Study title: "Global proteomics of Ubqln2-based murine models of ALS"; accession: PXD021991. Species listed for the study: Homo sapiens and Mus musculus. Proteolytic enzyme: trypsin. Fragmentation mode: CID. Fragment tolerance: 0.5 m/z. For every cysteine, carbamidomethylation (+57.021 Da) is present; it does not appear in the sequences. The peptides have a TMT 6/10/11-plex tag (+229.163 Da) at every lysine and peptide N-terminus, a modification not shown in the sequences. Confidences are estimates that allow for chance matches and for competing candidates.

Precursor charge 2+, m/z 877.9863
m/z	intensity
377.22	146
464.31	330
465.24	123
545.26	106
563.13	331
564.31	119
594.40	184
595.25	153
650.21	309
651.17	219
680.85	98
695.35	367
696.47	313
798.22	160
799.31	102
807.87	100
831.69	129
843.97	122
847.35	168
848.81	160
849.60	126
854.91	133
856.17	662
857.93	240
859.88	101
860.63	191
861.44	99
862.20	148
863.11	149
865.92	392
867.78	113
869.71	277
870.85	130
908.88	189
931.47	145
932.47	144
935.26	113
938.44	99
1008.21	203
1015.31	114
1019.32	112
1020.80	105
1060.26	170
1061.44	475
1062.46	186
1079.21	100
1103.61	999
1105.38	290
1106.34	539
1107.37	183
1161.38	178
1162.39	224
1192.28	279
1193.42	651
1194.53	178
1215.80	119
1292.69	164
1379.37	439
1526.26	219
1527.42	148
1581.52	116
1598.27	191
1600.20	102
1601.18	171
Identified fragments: 594.40 y6, 695.35 y7 +T, 1008.21 y10 +ALE, 1105.38 y11 +P, 1192.28 y12 +S, 377.22 b1 +F, 464.31 b2 +S, 563.13 b3 +V, 650.21 b4 +S, 931.47 b7 +PAL, 1060.26 b8 +E, 1161.38 b9 +T, 545.26 b3-H2O, 465.24 b2 iso1, 564.31 b3 iso1
Proposed peptide: FSVSPALETPGPPAR
Estimated confidence: 99%
Elemental formula: C77[13C]4H128N19[15N]O23; Bonds covered: 8 of 14; Precursor neutral mass: 1753.958 Da; Residues whose order the peaks leave open: A6-L7, P10-R15